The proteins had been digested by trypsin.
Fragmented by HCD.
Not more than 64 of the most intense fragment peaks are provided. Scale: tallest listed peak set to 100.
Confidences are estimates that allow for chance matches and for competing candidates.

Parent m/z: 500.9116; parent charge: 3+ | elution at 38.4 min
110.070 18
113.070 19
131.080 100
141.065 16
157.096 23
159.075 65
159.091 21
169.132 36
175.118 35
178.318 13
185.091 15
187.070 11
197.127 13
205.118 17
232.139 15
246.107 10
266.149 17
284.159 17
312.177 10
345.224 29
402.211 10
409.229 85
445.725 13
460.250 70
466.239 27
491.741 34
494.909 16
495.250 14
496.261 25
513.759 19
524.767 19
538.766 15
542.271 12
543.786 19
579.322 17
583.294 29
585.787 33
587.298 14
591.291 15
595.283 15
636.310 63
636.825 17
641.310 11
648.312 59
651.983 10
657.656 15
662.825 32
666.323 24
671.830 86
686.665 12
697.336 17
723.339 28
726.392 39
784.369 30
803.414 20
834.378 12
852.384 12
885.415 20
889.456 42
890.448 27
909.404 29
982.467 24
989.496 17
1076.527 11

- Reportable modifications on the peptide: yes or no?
  No.

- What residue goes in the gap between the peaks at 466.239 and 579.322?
  A residue mass of 113.084, that of leucine or isoleucine (L/I), matches the observed gap of 113.083.

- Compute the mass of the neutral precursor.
  Subtract 1.00728 from the m/z and multiply the result by 3: 1499.713 Da.

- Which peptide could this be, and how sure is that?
  GTATSGHYFIYQR - 99%

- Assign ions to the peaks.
  110.070 = H immonium | 131.080 = a_2 | 141.065 = b_2-H2O | 159.075 = b_2 | 175.118 = y_1 | 246.107 = internal TSG | 466.239 = y_3 | 494.909 = prec-H2O^3+ | 513.759 = y_7^2+ | 542.271 = y_8^2+ | 579.322 = y_4 | 585.787 = y_9^2+ | 636.310 = y_10^2+ | 662.825 = y_11-H2O^2+ | 671.830 = y_11^2+ | 726.392 = y_5 | 889.456 = y_6
Looks chimeric with: SALHDAAGEGMDLGR (3+), giving 232.139 = y_2 | 345.224 = y_3 | 460.250 = y_4 | 591.291 = y_5 | 595.283 = b_6 | 648.312 = y_6 | 666.323 = b_7 | 723.339 = b_8 | 834.378 = y_8 | 852.384 = b_9 | 909.404 = b_10